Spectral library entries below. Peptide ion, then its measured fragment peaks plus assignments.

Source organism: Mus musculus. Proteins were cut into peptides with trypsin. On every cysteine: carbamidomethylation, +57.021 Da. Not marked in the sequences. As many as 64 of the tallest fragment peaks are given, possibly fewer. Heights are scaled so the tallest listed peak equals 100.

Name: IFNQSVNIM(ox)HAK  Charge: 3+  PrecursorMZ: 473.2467
[101.072]=11 [Q immonium]
[102.055]=16
[110.072]=24 [H immonium]
[120.081]=55 [F immonium]
[122.072]=15
[129.102]=100 [y1-H2O]
[130.065]=11
[130.087]=27 [y1-NH3]
[132.077]=8
[136.076]=42
[141.066]=20
[147.113]=55 [y1]
[158.092]=10
[159.091]=21
[159.113]=11
[169.061]=25
[173.128]=11
[175.119]=30
[185.165]=8
[186.087]=79
[193.108]=9
[200.140]=18 [y2-H2O]
[201.123]=10 [y2-NH3]
[214.119]=9
[218.150]=12 [y2]
[221.103]=12
[226.119]=9
[230.150]=7
[233.095]=9
[233.165]=20 [a2]
[242.150]=9
[254.149]=30
[255.149]=8
[256.174]=11
[260.197]=12
[261.159]=7 [b2]
[272.172]=9
[282.146]=9
[294.028]=7
[299.172]=21
[347.228]=30
[395.196]=9
[446.297]=8
[451.561]=12
[479.190]=11
[502.245]=11 [y4]
[517.336]=29
[518.339]=47
[577.312]=8
[618.359]=9
[628.374]=17
[629.370]=26
[645.396]=16
[646.397]=40
[665.375]=8 [y6-CH4SO]
[729.370]=19 [y6]
[731.447]=9
[743.362]=7
[759.480]=38
[780.298]=8
[781.300]=12
[851.465]=9
[884.492]=9
[915.466]=9 [y8]
P(correct): 99%